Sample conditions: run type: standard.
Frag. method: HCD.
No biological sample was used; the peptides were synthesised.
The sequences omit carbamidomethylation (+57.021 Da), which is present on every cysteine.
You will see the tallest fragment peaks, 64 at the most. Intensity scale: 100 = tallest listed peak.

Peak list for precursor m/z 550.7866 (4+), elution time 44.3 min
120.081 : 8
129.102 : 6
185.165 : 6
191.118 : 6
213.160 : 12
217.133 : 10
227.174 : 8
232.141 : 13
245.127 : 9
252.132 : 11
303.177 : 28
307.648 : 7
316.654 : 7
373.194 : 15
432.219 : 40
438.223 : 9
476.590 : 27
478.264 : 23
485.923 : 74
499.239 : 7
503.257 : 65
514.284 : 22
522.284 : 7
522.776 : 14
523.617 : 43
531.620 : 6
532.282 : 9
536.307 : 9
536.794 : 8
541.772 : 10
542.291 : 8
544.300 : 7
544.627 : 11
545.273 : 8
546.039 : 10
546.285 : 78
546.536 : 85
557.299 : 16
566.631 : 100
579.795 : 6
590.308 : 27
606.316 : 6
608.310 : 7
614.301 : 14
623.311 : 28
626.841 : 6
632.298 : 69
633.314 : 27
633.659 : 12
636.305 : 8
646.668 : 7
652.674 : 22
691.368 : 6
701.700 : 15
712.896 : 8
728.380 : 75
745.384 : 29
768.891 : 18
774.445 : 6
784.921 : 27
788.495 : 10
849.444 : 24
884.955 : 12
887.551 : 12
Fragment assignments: [(120.081, "F immonium"), (217.133, "a2"), (227.174, "LL internal"), (232.141, "y2"), (245.127, "b2"), (252.132, "y5++"), (303.177, "y3"), (307.648, "y6-H2O++"), (316.654, "y6++"), (373.194, "y7++"), (432.219, "y4"), (478.264, "y9++"), (485.923, "b12+++"), (503.257, "y5"), (523.617, "b13+++"), (546.285, "parent-H2O++++"), (546.536, "parent-NH3++++"), (566.631, "b14+++"), (579.795, "b9++"), (590.308, "y11++"), (623.311, "b10++"), (632.298, "y6"), (652.674, "y17+++"), (701.700, "y18+++"), (728.380, "b12++"), (745.384, "y7"), (784.921, "b13++"), (849.444, "b14++"), (884.955, "b15++")]
Likeliest peptide: PFWTFRVSHSPLLEAEAGR, very high
Calculated monoisotopic mass: 2199.1225 Da | Intensity explained: 72% | Backbone bonds with an ion: 11 of 18 | Neutral mass: 2199.117 Da | Stretches of unproven order: W3-S8, P11-L12, G18-R19